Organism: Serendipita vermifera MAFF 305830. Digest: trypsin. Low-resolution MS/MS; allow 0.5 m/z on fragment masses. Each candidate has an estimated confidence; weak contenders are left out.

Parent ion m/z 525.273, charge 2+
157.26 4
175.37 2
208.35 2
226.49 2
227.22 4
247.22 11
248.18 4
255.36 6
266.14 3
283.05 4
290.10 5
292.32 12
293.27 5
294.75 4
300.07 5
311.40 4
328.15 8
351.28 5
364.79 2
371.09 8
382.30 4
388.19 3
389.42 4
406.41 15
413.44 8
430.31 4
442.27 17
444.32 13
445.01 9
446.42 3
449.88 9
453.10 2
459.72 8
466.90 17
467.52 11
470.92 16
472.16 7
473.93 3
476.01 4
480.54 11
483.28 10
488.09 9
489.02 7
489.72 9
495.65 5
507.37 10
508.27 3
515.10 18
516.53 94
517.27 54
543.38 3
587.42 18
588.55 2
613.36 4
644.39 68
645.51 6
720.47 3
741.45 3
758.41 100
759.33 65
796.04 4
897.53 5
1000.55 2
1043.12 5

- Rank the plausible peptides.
  YKNGPTVDR 0.99

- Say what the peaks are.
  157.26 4 y1-18
175.37 2 y1
208.35 2 ?
226.49 2 ?
227.22 4 ?
247.22 11 ?
248.18 4 ?
255.36 6 ?
266.14 3 ?
283.05 4 ?
290.10 5 y2
292.32 12 b2
293.27 5 ?
294.75 4 ?
300.07 5 ?
311.40 4 ?
328.15 8 ?
351.28 5 ?
364.79 2 ?
371.09 8 ?
382.30 4 ?
388.19 3 b3-18
389.42 4 ?
406.41 15 b3
413.44 8 ?
430.31 4 ?
442.27 17 ?
444.32 13 ?
445.01 9 ?
446.42 3 b4-17
449.88 9 ?
453.10 2 ?
459.72 8 ?
466.90 17 ?
467.52 11 ?
470.92 16 ?
472.16 7 ?
473.93 3 ?
476.01 4 ?
480.54 11 ?
483.28 10 ?
488.09 9 ?
489.02 7 ?
489.72 9 ?
495.65 5 ?
507.37 10 ?
508.27 3 ?
515.10 18 ?
516.53 94 precursor-18^2
517.27 54 ?
543.38 3 b5-17
587.42 18 y5
588.55 2 y5 iso1
613.36 4 ?
644.39 68 y6
645.51 6 y6 iso1
720.47 3 ?
741.45 3 y7-17
758.41 100 y7
759.33 65 ?
796.04 4 ?
897.53 5 ?
1000.55 2 ?
1043.12 5 ?

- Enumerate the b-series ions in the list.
  b2 and b3.

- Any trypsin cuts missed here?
  1 missed: after K2.